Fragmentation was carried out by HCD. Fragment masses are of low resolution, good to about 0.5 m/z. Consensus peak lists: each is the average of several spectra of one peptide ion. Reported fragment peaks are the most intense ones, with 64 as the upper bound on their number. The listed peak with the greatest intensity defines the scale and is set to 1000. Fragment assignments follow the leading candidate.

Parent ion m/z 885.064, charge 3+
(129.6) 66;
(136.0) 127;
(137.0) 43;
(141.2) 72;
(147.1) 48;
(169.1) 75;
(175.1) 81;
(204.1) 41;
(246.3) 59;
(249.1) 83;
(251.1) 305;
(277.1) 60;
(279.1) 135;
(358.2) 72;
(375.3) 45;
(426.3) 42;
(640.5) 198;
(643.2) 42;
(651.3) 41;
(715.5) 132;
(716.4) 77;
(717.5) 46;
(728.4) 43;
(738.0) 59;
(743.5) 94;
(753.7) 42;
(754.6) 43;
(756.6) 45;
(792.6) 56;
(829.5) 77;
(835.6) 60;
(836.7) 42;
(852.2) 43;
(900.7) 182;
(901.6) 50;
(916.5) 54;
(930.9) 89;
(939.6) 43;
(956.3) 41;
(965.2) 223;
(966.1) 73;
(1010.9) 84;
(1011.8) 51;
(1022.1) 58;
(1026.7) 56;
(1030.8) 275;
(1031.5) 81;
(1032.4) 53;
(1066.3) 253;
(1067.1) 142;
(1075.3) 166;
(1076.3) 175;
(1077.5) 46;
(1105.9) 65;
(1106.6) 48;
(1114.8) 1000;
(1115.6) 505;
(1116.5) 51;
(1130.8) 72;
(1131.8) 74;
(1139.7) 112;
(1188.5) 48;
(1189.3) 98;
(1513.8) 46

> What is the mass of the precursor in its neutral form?
A neutral mass of 2652.170 Da follows from (m/z − 1.00728) × 3.

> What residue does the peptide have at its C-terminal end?
Arginine, i.e. R.

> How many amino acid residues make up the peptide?
Peptide length = 22 residues.

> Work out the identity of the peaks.
y1 +R 175.1
y6 715.5
y6 2+ 358.2
y7 +N 829.5
y8 +S 916.5
y9 +C[Carbamidomethyl] 1076.3
y11 2+ +PQ 651.3
y15 2+ 900.7
y16 2+ +E 965.2
y17 2+ +M 1030.8
y18 2+ +A 1066.3
y19 2+ +P 1114.8
y19 3+ 743.5
y20 3+ +F 792.6
b2 +DY 279.1
b3 +F 426.3
a2 251.1
immonium Y 136.0
y6 M+1 716.4

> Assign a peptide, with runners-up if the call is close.
DYFPAMEMRPNPQC[Carbamidomethyl]SNPAC[Carbamidomethyl]VLR (prob. 99%)

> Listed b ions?
b2 and b3.

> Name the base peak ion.
m/z 1114.8 is due to y19 2+, that is, the last 19 residues (PAMEMRPNPQCSNPACVLR), charge 2+.